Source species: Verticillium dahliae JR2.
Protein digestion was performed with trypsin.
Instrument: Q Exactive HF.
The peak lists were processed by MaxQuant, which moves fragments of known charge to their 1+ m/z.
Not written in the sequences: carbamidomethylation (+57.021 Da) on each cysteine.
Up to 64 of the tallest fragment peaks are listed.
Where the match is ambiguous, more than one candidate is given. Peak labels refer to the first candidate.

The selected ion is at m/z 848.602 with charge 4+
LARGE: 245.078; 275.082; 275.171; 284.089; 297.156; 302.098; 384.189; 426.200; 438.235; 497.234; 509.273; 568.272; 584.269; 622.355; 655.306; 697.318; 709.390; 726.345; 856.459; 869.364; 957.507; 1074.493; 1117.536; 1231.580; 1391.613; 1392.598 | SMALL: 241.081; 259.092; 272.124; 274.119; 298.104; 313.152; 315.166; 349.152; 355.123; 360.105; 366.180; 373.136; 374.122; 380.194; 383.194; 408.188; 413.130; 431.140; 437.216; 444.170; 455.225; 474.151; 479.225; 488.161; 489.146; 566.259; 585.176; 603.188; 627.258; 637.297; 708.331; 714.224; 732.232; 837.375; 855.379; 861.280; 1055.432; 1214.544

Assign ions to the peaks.
- 275.17: y3
- 438.24: y4
- 509.27: y5
- 622.36: y6
- 709.39: y7
- 856.46: y8
- 957.51: y9
- 1117.54: y10
- 1231.58: y11
- 1391.61: y12
- 313.15: b4
- 384.19: b5
- 455.23: b6
- 584.27: b7
- 655.31: b8
- 726.35: b9
- 855.38: b10
- 1214.54: y11-NH3
- 366.18: b5-H2O
- 437.22: b6-H2O
- 566.26: b7-H2O
- 637.30: b8-H2O
- 708.33: b9-H2O
- 837.38: b10-H2O
- 241.08: internal EE-H2O
- 245.08: internal DE
- 259.09: internal EE
- 272.12: internal AAE
- 275.08: internal CN
- 284.09: internal EGD-H2O
- 297.16: internal PGAA
- 302.10: internal EGD
- 360.11: internal DDE
- 373.14: internal AEGD
- 374.12: internal DEE
- 426.20: internal PGAAE
- 431.14: internal ADDE
- 489.15: internal DDEE
- 497.23: internal PGAAEA

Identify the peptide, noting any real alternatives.
ASPGAAEAAEGDADDEEGEDLCNCTFSLAYGAK - near certain, 99%

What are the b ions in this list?
b4, b5, b6, b7, b8, b9 and b10.